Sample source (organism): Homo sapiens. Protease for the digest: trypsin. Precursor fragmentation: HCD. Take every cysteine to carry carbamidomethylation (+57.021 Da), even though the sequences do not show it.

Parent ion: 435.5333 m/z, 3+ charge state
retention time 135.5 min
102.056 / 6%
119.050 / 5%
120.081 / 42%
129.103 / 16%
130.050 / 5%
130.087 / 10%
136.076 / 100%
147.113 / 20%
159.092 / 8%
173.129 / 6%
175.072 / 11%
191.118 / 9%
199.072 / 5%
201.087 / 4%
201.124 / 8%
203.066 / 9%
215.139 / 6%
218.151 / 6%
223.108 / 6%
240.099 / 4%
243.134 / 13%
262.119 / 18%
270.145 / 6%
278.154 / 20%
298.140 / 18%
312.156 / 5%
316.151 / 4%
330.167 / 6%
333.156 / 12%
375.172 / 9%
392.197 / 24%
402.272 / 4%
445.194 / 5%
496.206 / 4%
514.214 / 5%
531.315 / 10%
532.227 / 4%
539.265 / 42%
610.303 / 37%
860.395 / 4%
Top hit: N[Deamidated]SLESYAFNMK
Assignment confidence: near certain, 99%
Mass error: +2.0 ppm
Bond coverage: 9 of 10
Protein match: Heat shock cognate 71 kDa protein (HSPA8, P11142)
Organism: Homo sapiens
Measured neutral mass: 1303.578 Da
Assigned peaks: 136.076: Y immonium, 120.081: F immonium, 539.265: y4, 610.303: y5, 392.197: y3, 147.113: y1, 278.154: y2, 298.140: b3-H2O, 262.119: internal FN, 129.103: y1-H2O, 243.134: internal LE, 333.156: internal AFN, 175.072: a2, 130.087: y1-NH3, 203.066: b2, 375.172: y3-NH3, 201.124: internal SL, 102.056: E immonium, 215.139: internal LE-CO, 330.167: internal SLE, 173.129: internal SL-CO, 312.156: internal SLE-H2O, 514.214: b5-H2O, 445.194: b4, 860.395: y7, 532.227: b5, 316.151: b3